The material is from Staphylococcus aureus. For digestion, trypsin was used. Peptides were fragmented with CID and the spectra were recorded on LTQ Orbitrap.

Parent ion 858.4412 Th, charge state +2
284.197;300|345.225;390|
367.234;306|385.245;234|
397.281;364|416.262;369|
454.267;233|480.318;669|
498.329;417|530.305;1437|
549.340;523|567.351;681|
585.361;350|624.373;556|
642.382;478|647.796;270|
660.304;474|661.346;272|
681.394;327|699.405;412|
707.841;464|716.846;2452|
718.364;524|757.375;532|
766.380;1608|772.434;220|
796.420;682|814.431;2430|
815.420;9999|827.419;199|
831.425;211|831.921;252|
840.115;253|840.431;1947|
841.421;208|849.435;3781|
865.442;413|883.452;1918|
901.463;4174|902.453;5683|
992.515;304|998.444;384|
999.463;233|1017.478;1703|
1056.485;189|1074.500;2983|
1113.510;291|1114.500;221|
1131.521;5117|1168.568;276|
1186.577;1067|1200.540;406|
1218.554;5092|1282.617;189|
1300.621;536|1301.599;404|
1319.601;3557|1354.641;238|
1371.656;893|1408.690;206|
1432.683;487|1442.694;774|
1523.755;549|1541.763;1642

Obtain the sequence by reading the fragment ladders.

The uncharged mass of the precursor at m/z 858.4412 (2+) is 1714.868 Da.

y series, read from the C-terminus, starting from water plus a proton (19.018):
y ion 345.225: +326.207 = residues not identified by this step
y ion 416.262: +71.037 = A
y ion 530.305: +114.043 = N
y ion 661.346: +131.041 = M
y ion 718.364: +57.018 = G
y ion 815.420: +97.056 = P
y ion 902.453: +87.033 = S
y ion 1017.478: +115.025 = D
y ion 1074.500: +57.022 = G
y ion 1131.521: +57.021 = G
y ion 1218.554: +87.033 = S
y ion 1319.601: +101.047 = T
y ion 1432.683: +113.082 = L/I
Whole peptide (MH+) minus the last y ion: 283.19 = residues not identified by this step

b ladder, read from the N-terminal end, beginning with a proton (1.007):
b ion 284.197: +283.190 = residues not identified by this step
b ion 397.281: +113.084 = L/I
b ion 498.329: +101.048 = T
b ion 585.361: +87.032 = S
b ion 642.382: +57.021 = G
b ion 699.405: +57.023 = G
b ion 814.431: +115.026 = D
b ion 901.463: +87.032 = S
b ion 1186.577: +285.114 = residues not identified by this step
b ion 1300.621: +114.044 = N
b ion 1371.656: +71.035 = A
b ion 1442.694: +71.038 = A
b ion 1541.763: +99.069 = V
What remains between the final b ion and the whole peptide (MH+, less water)? 156.10 = R

What the steps support is [283.190]LTSGGDSPGMNAAVR; they leave the rest open. Any L could be I.

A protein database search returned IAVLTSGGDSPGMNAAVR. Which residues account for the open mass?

283.190 Da is IAV, whose residues add up to 283.190.
Whole peptide: calculated 1714.867 Da, measured 1714.868.

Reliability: 99%
Explained peaks: 284.197 (b3) | 345.225 (y3) | 385.245 (internal AVLT) | 397.281 (b4) | 416.262 (y4) | 480.318 (b5-H2O) | 498.329 (b5) | 530.305 (y5) | 567.351 (b6-H2O) | 585.361 (b6) | 624.373 (b7-H2O) | 642.382 (b7) | 660.304 (y14++) | 661.346 (y6) | 681.394 (b8-H2O) | 699.405 (b8) | 707.841 (y15-H2O++) | 716.846 (y15++) | 718.364 (y7) | 757.375 (y16-H2O++) | 766.380 (y16++) | 796.420 (b9-H2O) | 814.431 (b9) | 815.420 (y8) | 849.435 (precursor-H2O++) | 883.452 (b10-H2O) | 901.463 (b10) | 902.453 (y9) | 999.463 (y10-H2O) | 1017.478 (y10) | 1056.485 (y11-H2O) | 1074.500 (y11) | 1113.510 (y12-H2O) | 1114.500 (y12-NH3) | 1131.521 (y12) | 1168.568 (b13-H2O) | 1186.577 (b13) | 1200.540 (y13-H2O) | 1218.554 (y13) | 1282.617 (b14-H2O) | 1300.621 (b14) | 1301.599 (y14-H2O) | 1319.601 (y14) | 1354.641 (b15-NH3) | 1371.656 (b15) | 1432.683 (y15) | 1442.694 (b16) | 1523.755 (b17-H2O) | 1541.763 (b17)